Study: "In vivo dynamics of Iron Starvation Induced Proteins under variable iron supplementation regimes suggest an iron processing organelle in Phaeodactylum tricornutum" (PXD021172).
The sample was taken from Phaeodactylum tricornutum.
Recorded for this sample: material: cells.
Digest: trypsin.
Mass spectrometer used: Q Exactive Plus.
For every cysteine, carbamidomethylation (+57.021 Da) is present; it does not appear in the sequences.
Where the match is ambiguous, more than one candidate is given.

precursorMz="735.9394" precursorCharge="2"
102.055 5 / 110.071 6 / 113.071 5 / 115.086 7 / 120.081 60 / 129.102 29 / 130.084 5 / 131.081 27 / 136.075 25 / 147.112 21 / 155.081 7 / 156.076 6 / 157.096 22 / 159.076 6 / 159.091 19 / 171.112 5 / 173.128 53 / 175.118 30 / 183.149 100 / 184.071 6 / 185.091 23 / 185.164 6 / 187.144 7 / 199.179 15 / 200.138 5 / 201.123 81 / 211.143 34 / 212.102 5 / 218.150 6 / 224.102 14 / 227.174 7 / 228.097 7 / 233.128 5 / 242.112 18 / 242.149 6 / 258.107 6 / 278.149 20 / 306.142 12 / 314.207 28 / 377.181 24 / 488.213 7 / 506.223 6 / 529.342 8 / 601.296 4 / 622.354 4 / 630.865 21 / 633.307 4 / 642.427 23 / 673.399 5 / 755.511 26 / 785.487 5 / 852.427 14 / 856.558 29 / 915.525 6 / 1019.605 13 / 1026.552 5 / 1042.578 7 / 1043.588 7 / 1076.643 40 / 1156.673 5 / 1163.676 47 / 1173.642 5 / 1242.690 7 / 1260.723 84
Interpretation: PLPSGYTILQLLR
Est. probability: 99%
Mods: none; Molecular formula: C69H115N17O18; Calculated mass: 1469.8606 Da; Share of listed intensity explained: 51%; Backbone bonds with an ion: 8 of 12; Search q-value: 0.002; Source protein: Ancillary SecYEG translocon subunit/Cell division coordinator CpoB TPR domain-containing protein (PTTT1_LOCUS40131, A0A8J9SBI4); Location: 150-162; Protein's organism: Phaeodactylum tricornutum; Observed mass: 1469.864 Da
Fragment ions: 175.12 (y1), 529.34 (y4), 642.43 (y5), 755.51 (y6), 856.56 (y7), 1076.64 (y9), 1163.68 (y10), 1260.72 (y11), 630.87 (y11^2), 211.14 (b2), 622.35 (y11-NH3^2), 183.15 (a2), 157.10 (internal PS-CO), 185.09 (internal PS), 199.18 (internal IL-CO), 224.10 (internal PSG-H2O), 227.17 (internal IL), 242.11 (internal PSG), 242.15 (internal LQ), 506.22 (internal PSGYT), 136.08 (imm. Y)